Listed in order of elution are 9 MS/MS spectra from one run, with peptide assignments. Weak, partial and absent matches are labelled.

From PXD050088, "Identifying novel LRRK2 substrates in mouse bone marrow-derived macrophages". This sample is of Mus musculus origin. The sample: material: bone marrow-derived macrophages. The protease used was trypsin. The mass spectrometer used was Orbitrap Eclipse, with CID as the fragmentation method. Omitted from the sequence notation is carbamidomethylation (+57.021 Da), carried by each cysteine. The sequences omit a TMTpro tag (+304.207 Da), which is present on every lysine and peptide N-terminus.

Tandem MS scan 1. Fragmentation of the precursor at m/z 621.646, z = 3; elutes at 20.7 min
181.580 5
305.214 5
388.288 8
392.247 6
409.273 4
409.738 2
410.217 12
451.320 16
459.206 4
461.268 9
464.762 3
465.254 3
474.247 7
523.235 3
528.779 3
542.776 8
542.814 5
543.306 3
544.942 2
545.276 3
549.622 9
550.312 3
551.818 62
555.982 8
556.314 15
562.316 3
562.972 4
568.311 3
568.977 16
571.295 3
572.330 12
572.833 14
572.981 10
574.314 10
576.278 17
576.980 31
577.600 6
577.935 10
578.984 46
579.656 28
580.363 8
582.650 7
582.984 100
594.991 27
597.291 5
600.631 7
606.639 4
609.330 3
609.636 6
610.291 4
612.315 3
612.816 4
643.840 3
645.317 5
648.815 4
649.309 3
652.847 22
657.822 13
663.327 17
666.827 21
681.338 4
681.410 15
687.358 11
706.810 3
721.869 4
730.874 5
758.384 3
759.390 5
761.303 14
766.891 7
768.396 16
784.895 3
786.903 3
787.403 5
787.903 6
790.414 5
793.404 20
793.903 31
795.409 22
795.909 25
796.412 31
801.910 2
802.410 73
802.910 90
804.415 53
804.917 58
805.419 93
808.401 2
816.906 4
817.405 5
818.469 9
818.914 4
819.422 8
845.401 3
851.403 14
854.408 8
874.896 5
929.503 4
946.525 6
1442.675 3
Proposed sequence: SS[+79.9663]SDRQHTEK [90%]; alternatively SSS[+79.9663]DRQHTEK [10%]
Positional isomers that this scan does not fully resolve.
Species: Mus musculus
Observed mass: 1861.916 Da
Residues the ladder does not order: none
Fragment ions (top candidate):
m/z 305.21: tag ion
m/z 392.25: b1
m/z 409.74: y4++
m/z 410.22: b5-H3PO4++
m/z 451.32: y1
m/z 459.21: b5++
m/z 461.27: b2-H3PO4
m/z 464.76: y5-H2O++
m/z 465.25: y5-NH3++
m/z 474.25: b6-H3PO4++
m/z 523.24: b6++
m/z 542.78: b7-H3PO4++
m/z 542.81: y6-H2O++
m/z 543.31: y6-NH3++
m/z 551.82: y6++
m/z 580.36: y2
m/z 609.33: y7++
m/z 643.84: y8-H2O++
m/z 652.85: y8++
m/z 657.82: b9-H3PO4++
m/z 663.33: b4-H3PO4
m/z 681.41: y3
m/z 687.36: y9-H3PO4++
m/z 706.81: b9++
m/z 761.30: b4
m/z 818.47: y4
m/z 819.42: b5-H3PO4
m/z 929.50: y5-NH3
m/z 946.53: y5

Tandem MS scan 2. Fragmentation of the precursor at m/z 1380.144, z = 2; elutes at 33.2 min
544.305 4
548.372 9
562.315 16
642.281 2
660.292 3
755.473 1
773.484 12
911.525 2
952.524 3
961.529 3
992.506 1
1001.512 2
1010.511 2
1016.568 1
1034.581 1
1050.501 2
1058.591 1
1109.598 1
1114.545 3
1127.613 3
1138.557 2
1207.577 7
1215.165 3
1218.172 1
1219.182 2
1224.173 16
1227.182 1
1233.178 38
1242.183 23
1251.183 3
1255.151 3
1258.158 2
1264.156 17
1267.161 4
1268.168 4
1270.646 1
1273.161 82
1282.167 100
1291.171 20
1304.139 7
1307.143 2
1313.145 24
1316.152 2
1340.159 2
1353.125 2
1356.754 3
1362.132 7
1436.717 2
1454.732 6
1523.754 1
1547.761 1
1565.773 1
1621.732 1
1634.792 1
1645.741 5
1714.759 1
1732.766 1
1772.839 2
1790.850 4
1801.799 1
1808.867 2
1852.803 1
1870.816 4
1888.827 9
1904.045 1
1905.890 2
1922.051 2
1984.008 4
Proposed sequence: SST[+79.9663]PPRQS[+79.9663]PSRSSS[+79.9663]PQPK [35%]; alternatively S[+79.9663]STPPRQS[+79.9663]PSRSSS[+79.9663]PQPK [25%]; alternatively SS[+79.9663]TPPRQS[+79.9663]PSRSSS[+79.9663]PQPK [10%]; alternatively SST[+79.9663]PPRQS[+79.9663]PSRSS[+79.9663]SPQPK [5%]
Positional isomers that this scan does not fully resolve.
Observed mass: 2758.273 Da
Fragment ions (top candidate):
m/z 548.37: y2
m/z 562.32: b3-H3PO4
m/z 642.28: b3-H2O
m/z 660.29: b3
m/z 755.47: y4-H2O
m/z 773.48: y4
m/z 1001.51: y15-H3PO4++
m/z 1016.57: y7-H3PO4
m/z 1050.50: y15++
m/z 1114.55: y7
m/z 1138.56: b7
m/z 1207.58: b8-H3PO4
m/z 1270.65: y8
m/z 1356.75: y10-H3PO4
m/z 1436.72: y10-H2O
m/z 1454.73: y10
m/z 1523.75: y11-H3PO4
m/z 1547.76: b11-H3PO4
m/z 1621.73: y11
m/z 1634.79: b12-H3PO4
m/z 1645.74: b11
m/z 1714.76: b12-H2O
m/z 1732.77: b12
m/z 1801.80: b13-H2O
m/z 1888.83: b14-H3PO4
m/z 1905.89: y13

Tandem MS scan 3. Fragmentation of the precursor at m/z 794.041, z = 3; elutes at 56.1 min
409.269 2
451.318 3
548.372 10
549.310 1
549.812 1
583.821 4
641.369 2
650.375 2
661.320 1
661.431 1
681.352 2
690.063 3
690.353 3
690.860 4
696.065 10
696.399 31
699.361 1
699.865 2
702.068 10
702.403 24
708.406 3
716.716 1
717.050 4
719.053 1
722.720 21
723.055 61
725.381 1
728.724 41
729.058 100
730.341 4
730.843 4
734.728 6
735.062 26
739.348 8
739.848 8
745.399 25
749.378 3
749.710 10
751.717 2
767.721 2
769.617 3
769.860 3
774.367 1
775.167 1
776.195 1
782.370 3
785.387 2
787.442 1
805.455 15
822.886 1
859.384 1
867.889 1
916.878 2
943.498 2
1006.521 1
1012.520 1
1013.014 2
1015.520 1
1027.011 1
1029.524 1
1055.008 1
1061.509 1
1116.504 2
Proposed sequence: SLRRS[+79.9663]LS[+79.9663]GSS[+79.9663]PCPK [80%]; alternatively SLRRS[+79.9663]LS[+79.9663]GS[+79.9663]SPCPK [5%]
Positional isomers that this scan does not fully resolve.
Species: Mus musculus
Observed mass: 2379.101 Da
Fragment ions (top candidate):
m/z 409.27: b4++
m/z 451.32: y1
m/z 548.37: y2
m/z 549.31: b6++
m/z 549.81: b6++ isotope
m/z 583.82: b7-H3PO4++
m/z 661.32: b8++
m/z 661.43: b3
m/z 708.41: y3
m/z 739.35: b10-H3PO4++
m/z 739.85: b10-H3PO4++ isotope
m/z 787.44: y4-H2O
m/z 805.46: y4
m/z 867.89: b12-H3PO4++
m/z 916.88: b12++
m/z 1116.50: y7

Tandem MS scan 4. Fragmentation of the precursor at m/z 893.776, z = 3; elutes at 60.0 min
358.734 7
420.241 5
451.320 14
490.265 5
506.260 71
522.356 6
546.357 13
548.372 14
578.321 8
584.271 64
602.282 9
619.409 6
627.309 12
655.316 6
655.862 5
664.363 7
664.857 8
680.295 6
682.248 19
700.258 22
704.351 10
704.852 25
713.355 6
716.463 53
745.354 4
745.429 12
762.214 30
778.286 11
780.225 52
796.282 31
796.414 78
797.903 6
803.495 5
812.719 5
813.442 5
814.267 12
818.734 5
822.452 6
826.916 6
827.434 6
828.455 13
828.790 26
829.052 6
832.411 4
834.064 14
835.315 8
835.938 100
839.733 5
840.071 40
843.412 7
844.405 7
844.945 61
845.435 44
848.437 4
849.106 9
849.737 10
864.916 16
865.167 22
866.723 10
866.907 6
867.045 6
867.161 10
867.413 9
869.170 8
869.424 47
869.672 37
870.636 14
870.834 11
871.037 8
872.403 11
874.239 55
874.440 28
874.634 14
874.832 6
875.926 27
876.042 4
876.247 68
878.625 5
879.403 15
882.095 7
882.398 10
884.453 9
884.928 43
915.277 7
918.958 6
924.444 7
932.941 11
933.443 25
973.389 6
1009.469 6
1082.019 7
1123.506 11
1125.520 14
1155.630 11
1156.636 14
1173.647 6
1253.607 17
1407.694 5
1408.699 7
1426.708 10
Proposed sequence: RSSQPS[+79.9663]PTTVPAS[+79.9663]DSPPAK via the M+1 peak [30%]; alternatively RSS[+79.9663]QPSPTTVPAS[+79.9663]DSPPAK via the M+1 peak [15%]; alternatively RS[+79.9663]SQPSPTTVPAS[+79.9663]DSPPAK via the M+1 peak [15%]; alternatively RSSQPS[+79.9663]PTTVPASDS[+79.9663]PPAK via the M+1 peak [5%]
Positional isomers that this scan does not fully resolve.
Observed mass: 2678.306 Da (M+1 peak)
Fragment ions (top candidate):
m/z 358.73: y4++
m/z 451.32: y1
m/z 522.36: y2
m/z 578.32: y9-H3PO4++
m/z 619.41: y3
m/z 627.31: y9++
m/z 664.36: b10-H3PO4++
m/z 704.35: b10-H2O++
m/z 704.85: b10-H2O++ isotope
m/z 713.36: b10++
m/z 716.46: y4
m/z 745.43: b4-H2O
m/z 803.50: y5
m/z 932.94: b15-H3PO4++
m/z 933.44: b15-H3PO4++ isotope
m/z 1009.47: b6-H2O
m/z 1155.63: y9-H3PO4
m/z 1156.64: y9-H3PO4 isotope
m/z 1253.61: y9
m/z 1407.69: b10-H2O
m/z 1408.70: b10-H2O isotope

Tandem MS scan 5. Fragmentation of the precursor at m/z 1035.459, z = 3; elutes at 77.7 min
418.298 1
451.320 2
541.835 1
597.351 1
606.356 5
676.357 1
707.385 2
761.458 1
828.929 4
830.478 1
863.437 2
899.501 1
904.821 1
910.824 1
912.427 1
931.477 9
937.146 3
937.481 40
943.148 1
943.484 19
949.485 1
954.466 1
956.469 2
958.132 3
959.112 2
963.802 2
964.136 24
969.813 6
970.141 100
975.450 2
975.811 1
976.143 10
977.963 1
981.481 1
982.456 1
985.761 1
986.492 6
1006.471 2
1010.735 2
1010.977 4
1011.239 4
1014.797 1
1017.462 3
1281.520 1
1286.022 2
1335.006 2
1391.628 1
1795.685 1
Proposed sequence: SRVNS[+79.9663]S[+79.9663]GES[+79.9663]GGESDEFLQSRK [85%]
Species: Mus musculus
Observed mass: 3103.355 Da
Residues the ladder does not order: S1-N4, S5-E8, G10-E12, S13-D14, F16-R20
Fragment ions:
m/z 451.32: y1
m/z 541.84: y6++
m/z 597.35: y7-H2O++
m/z 606.36: y7++
m/z 707.39: y9++
m/z 761.46: b4
m/z 828.93: y12++
m/z 830.48: b5-H3PO4
m/z 863.44: y13-H3PO4++
m/z 912.43: y13++
m/z 956.47: y15-H3PO4++
m/z 1281.52: b8
m/z 1795.69: b14-H3PO4

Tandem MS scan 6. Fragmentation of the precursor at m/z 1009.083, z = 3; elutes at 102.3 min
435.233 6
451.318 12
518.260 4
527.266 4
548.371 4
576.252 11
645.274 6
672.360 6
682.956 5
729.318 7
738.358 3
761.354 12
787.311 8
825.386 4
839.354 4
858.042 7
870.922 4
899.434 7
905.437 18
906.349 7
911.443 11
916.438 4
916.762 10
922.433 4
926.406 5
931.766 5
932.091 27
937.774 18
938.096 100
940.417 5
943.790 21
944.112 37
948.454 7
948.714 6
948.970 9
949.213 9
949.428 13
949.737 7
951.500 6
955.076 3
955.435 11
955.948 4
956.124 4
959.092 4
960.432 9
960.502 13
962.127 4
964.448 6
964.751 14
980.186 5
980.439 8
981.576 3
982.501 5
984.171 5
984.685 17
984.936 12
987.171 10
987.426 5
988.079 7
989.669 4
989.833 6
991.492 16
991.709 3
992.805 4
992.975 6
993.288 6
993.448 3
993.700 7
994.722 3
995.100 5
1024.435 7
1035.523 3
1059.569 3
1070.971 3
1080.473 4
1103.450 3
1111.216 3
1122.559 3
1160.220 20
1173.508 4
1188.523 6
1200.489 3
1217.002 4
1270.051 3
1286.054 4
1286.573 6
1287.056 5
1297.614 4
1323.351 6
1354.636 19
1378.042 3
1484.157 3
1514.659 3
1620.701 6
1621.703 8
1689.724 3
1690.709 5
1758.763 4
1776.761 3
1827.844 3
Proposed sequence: CICPSLSYS[+79.9663]PASS[+79.9663]PQSS[+79.9663]PRM[+15.9949]PR [60%]; alternatively CICPSLSYS[+79.9663]PAS[+79.9663]SPQSS[+79.9663]PRM[+15.9949]PR [15%]
Positional isomers that this scan does not fully resolve.
Observed mass: 3024.227 Da
Fragment ions (top candidate):
m/z 527.27: y9-H3PO4++
m/z 576.25: y9++
m/z 672.36: y5
m/z 738.36: b3
m/z 787.31: y13++
m/z 839.35: y6
m/z 922.43: b5
m/z 1035.52: b6
m/z 1122.56: b7
m/z 1354.64: b9-H3PO4
m/z 1620.70: b11
m/z 1621.70: b11 isotope
m/z 1689.72: b12-H2O
m/z 1776.76: b13-H3PO4

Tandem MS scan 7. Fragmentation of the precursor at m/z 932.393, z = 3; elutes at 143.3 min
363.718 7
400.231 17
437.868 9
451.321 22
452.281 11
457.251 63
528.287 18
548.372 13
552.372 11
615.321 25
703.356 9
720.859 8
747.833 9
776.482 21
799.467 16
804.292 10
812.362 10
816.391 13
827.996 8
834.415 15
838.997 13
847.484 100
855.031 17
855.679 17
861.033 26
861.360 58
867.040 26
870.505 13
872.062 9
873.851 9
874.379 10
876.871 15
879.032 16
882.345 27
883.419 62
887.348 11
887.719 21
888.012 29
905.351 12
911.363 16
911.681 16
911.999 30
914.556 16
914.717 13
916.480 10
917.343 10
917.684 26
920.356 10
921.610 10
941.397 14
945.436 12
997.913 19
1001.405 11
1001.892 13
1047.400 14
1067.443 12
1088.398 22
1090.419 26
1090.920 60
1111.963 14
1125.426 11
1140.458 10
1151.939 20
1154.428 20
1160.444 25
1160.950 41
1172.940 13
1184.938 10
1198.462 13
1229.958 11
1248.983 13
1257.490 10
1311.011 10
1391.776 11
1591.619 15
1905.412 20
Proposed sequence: FSFLAS[+79.9663]DT[+79.9663]EEEEENSSAGPGAR via the M+1 peak [90%]
Species: Mus musculus
Observed mass: 2794.157 Da (M+1 peak)
Residues the ladder does not order: S2-L4, S6-E10, N14-S15, P19-R22
Fragment ions:
m/z 400.23: y4
m/z 452.28: b1
m/z 457.25: y5
m/z 528.29: y6
m/z 615.32: y7
m/z 799.47: b4
m/z 816.39: y9
m/z 870.51: b5
m/z 945.44: y10
m/z 1591.62: b10

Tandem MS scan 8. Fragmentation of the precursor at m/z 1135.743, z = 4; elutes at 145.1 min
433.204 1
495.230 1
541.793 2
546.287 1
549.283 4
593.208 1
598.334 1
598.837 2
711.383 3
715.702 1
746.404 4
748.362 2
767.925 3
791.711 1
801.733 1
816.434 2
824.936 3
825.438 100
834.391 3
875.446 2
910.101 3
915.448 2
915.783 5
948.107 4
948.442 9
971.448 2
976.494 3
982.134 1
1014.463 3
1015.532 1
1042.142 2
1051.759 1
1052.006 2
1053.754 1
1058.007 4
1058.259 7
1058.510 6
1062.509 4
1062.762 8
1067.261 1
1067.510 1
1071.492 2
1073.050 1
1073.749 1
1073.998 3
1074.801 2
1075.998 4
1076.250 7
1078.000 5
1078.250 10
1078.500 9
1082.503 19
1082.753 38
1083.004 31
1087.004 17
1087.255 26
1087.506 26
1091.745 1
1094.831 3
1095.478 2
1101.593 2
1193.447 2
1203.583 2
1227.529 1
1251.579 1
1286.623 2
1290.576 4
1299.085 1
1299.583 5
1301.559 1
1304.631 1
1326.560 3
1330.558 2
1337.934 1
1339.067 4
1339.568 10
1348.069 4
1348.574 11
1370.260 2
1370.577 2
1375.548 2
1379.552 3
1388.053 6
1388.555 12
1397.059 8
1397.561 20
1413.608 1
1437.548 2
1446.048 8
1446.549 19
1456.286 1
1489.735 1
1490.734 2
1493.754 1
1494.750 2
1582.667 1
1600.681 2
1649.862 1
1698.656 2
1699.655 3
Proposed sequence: EDITYRLPELDPRGS[+79.9663]DEENLDS[+79.9663]ETSAS[+79.9663]TESLLEER [45%]; alternatively EDITYRLPELDPRGS[+79.9663]DEENLDS[+79.9663]ETS[+79.9663]ASTESLLEER [30%]
Positional isomers that this scan does not fully resolve.
Observed mass: 4538.943 Da
Fragment ions (top candidate):
m/z 433.20: y3
m/z 541.79: b6++
m/z 546.29: y4
m/z 549.28: b2
m/z 593.21: internal PRGS[+79.9663]D
m/z 598.33: b7++
m/z 598.84: b7++ isotope
m/z 711.38: b9++
m/z 746.40: y6
m/z 767.93: b10++
m/z 816.43: b11-H2O++
m/z 825.44: b11++
m/z 875.45: y7
m/z 948.11: b21+++
m/z 948.44: b21+++ isotope
m/z 976.49: y8
m/z 1203.58: y11-H3PO4
m/z 1299.09: b19-NH3++
m/z 1301.56: y11
m/z 1304.63: y12-H3PO4
m/z 1397.06: y24-H3PO4++
m/z 1397.56: y24-H3PO4++ isotope
m/z 1446.05: y24++
m/z 1446.55: y24++ isotope
m/z 1600.68: y14-H3PO4
m/z 1649.86: b11
m/z 1698.66: y14
m/z 1699.66: y14 isotope

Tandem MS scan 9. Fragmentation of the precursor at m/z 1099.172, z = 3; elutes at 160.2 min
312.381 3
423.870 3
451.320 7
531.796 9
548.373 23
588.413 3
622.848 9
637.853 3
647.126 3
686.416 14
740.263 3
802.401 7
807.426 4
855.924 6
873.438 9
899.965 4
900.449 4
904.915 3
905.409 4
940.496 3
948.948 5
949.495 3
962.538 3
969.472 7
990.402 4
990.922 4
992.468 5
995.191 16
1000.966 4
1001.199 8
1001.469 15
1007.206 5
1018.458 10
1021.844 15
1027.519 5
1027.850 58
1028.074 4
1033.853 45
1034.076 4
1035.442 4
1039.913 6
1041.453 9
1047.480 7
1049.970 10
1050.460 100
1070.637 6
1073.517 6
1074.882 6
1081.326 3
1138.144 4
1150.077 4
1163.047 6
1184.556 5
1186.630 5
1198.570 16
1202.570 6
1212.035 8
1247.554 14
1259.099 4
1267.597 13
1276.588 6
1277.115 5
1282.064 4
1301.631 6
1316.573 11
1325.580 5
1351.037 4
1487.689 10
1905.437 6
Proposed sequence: SS[+79.9663]KAS[+79.9663]LGS[+79.9663]LEGEVEAEASS[+79.9663]PK [45%]; alternatively S[+79.9663]SKAS[+79.9663]LGS[+79.9663]LEGEVEAEASS[+79.9663]PK [30%]; alternatively SS[+79.9663]KAS[+79.9663]LGS[+79.9663]LEGEVEAEAS[+79.9663]SPK [10%]; alternatively S[+79.9663]SKAS[+79.9663]LGS[+79.9663]LEGEVEAEAS[+79.9663]SPK [5%]
Positional isomers that this scan does not fully resolve.
Species: Mus musculus
Observed mass: 3294.494 Da
Fragment ions (top candidate):
m/z 451.32: y1
m/z 531.80: b4++
m/z 548.37: y2
m/z 622.85: b6-H3PO4++
m/z 802.40: y4
m/z 855.92: b10-H3PO4++
m/z 873.44: y5
m/z 904.92: b10++
m/z 905.41: b10++ isotope
m/z 948.95: b12-H3PO4++
m/z 1047.48: b13++
m/z 1073.52: y7
m/z 1163.05: b16-H3PO4++
m/z 1184.56: y8-H2O
m/z 1198.57: b17-H3PO4++
m/z 1202.57: y8
m/z 1212.04: b16++
m/z 1247.55: b17++
m/z 1282.06: b18-H2O++
m/z 1301.63: y9
m/z 1325.58: b19-H3PO4++
m/z 1487.69: y11